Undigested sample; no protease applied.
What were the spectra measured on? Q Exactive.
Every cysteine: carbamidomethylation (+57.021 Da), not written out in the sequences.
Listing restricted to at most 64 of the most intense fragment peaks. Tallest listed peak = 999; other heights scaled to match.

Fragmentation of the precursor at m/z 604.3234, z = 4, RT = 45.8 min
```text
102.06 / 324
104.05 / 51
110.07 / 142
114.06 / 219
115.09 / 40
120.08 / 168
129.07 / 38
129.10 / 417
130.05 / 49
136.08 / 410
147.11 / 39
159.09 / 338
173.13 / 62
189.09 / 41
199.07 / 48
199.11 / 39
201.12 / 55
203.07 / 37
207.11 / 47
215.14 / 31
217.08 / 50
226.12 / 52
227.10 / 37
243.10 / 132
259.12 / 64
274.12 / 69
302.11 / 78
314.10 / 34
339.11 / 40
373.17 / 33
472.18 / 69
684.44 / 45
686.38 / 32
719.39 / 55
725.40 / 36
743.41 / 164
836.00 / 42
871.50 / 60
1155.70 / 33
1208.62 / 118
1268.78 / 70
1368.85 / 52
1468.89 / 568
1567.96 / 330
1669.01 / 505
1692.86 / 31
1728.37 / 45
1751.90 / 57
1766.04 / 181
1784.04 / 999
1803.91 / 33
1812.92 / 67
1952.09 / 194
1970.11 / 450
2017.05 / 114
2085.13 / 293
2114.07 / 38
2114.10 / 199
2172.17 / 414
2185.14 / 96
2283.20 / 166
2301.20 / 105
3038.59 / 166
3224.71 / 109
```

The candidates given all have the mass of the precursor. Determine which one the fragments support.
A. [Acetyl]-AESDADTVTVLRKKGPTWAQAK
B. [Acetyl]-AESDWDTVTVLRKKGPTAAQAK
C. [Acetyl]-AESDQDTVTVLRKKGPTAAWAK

It's B: [Acetyl]-AESDWDTVTVLRKKGPTAAQAK. Number of matched b and y ions: 8 for A, 17 for B and 7 for C.

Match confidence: 99%
Peaks accounted for:
ion	m/z
imm. E	102.06
b1	114.06
y1-H2O	129.10
y1	147.11
imm. W	159.09
int(ES-CO)	189.09
int(ES-H2O)	199.07
int(PT)	199.11
y2-NH3	201.12
int(SD)	203.07
int(ES)	217.08
b2	243.10
int(DW-CO)	274.12
int(DW)	302.11
y13^2	684.44
y7	686.38
y8-H2O	725.40
y8	743.41
y9	871.50
y11	1155.70
y12	1268.78
y14	1468.89
y15	1567.96
y16	1669.01
y17-H2O	1766.04
y17	1784.04
y18-H2O	1952.09
y18	1970.11
y19	2085.13
y20	2172.17
y21-H2O	2283.20
y21	2301.20